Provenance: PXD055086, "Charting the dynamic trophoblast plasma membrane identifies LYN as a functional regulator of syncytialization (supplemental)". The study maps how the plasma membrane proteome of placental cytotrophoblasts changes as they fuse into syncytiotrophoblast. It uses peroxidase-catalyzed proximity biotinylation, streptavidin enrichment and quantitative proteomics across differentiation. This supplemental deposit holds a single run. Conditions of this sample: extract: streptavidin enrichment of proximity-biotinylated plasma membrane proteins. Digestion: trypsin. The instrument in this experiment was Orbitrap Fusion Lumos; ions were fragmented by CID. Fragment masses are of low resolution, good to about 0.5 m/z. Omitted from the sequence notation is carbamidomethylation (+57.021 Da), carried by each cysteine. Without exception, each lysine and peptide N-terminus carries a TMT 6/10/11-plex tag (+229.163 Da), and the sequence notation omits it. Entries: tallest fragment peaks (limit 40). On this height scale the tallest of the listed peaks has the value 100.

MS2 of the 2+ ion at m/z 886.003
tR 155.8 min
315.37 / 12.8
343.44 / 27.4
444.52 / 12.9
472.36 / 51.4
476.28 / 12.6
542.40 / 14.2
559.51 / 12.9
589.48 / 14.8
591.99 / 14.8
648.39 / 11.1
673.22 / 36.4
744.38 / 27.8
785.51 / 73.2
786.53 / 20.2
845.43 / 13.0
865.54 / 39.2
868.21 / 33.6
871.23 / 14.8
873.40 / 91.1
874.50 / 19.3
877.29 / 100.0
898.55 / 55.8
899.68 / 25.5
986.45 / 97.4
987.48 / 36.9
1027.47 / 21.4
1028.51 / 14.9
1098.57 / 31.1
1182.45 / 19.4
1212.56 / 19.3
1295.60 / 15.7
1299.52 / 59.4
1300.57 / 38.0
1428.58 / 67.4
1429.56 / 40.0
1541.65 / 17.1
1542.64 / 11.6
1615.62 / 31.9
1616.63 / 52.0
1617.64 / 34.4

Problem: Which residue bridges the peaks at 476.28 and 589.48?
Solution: A residue mass of 113.08, that of leucine or isoleucine (L/I), matches the observed gap of 113.20.

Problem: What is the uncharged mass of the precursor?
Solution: Neutral mass = 2 × (m/z − 1.00728) = 1769.991 Da.

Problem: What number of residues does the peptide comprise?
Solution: Number of residues: 14.

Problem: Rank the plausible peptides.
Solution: IESNAELPVLMLGR
Estimated confidence: very strong, 99%

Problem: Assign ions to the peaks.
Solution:
315.37  a1
343.44  b1
472.36  b2
476.28  y4
559.51  b3
589.48  y5
673.22  b4
744.38  b5
785.51  y7
786.53  y7 isotope
845.43  a6
873.40  b6
874.50  b6 isotope
877.29  p-H2O 2+
898.55  y8
899.68  y8 isotope
986.45  b7
987.48  b7 isotope
1027.47  y9
1028.51  y9 isotope
1098.57  y10
1182.45  b9
1212.56  y11
1295.60  b10
1299.52  y12
1300.57  y12 isotope
1428.58  y13
1429.56  y13 isotope

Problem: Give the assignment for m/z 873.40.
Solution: The ion b6 accounts for m/z 873.40: the first 6 residues (IESNAE), charge 1+.